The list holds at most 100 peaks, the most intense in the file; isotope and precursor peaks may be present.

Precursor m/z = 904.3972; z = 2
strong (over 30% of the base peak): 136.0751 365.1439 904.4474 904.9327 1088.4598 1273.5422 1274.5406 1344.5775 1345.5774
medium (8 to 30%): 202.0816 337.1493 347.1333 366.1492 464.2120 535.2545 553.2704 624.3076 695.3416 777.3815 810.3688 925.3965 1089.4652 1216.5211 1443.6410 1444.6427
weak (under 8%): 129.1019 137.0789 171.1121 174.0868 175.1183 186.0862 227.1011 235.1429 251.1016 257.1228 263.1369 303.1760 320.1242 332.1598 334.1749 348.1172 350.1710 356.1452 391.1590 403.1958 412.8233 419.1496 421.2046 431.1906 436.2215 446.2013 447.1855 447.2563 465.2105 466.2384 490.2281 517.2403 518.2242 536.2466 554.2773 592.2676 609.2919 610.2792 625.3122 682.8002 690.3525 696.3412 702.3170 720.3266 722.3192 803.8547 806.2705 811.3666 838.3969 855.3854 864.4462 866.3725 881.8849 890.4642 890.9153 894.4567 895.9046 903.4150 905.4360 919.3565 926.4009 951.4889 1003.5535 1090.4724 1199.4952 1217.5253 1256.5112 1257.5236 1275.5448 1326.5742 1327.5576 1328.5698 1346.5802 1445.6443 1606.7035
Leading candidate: NSYVAGQYDDAASYQR 99%
Modified residues: none; Molecular formula: C77H110N22O29; Calculated monoisotopic mass: 1806.7809 Da; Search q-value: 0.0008; Precursor neutral mass: 1806.780 Da; Residues the ladder does not order: N1-S2
Ions assigned:
y1 +R: 175.1183
y2 +Q: 303.1760
y3 +Y: 466.2384
y4 +S: 553.2704
y5 +A: 624.3076
y6 +A: 695.3416
y7 +D: 810.3688
y8 +D: 925.3965
y9 +Y: 1088.4598
y10 +Q: 1216.5211
y11 +G: 1273.5422
y12 +A: 1344.5775
y13 +V: 1443.6410
y13²⁺: 722.3192
y14 +Y: 1606.7035
y14²⁺: 803.8547
b2 +NS: 202.0816
b3 +Y: 365.1439
b4 +V: 464.2120
b5 +A: 535.2545
b6 +G: 592.2676
b7 +Q: 720.3266
y4-NH3: 536.2466
y10-NH3: 1199.4952
y11-NH3: 1256.5112
y12-H2O: 1326.5742
y12-NH3: 1327.5576
b3-H2O: 347.1333
b3-NH3: 348.1172
b4-H2O: 446.2013
b4-NH3: 447.1855
b5-H2O: 517.2403
b5-NH3: 518.2242
b7-H2O: 702.3170
b8-NH3: 866.3725
a2: 174.0868
a3: 337.1493
internal-VA: 171.1121
internal-GQ: 186.0862
internal-YV-CO: 235.1429
internal-SY: 251.1016
internal-AGQ: 257.1228
internal-YV: 263.1369
internal-SYV-H2O: 332.1598
internal-YVA: 334.1749
internal-SYV: 350.1710
internal-SYVA: 421.2046
imm Y: 136.0751
imm Y+i: 137.0789
b3+i: 366.1492
y4+i: 554.2773
y5+i: 625.3122
y6+i: 696.3412
y7+i: 811.3666
y8+i: 926.4009
y9+i: 1089.4652
y9+2i: 1090.4724
y10+i: 1217.5253
y11-NH3+i: 1257.5236
y11+i: 1274.5406
y11+2i: 1275.5448
y12-NH3+i: 1328.5698
y12+i: 1345.5774
y12+2i: 1346.5802
y13+i: 1444.6427
y13+2i: 1445.6443

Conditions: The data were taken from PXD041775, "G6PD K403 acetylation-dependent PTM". The sample derives from Homo sapiens. Recorded for this sample: strain: HEK293T; material: immunoprecipitated Flag-tagged G6PD (gel band); extract: anti-Flag immunoprecipitation, in-gel tryptic digest. Enzymatic digestion was performed using trypsin. For these measurements the instrument was Q Exactive and fragmentation was done by HCD.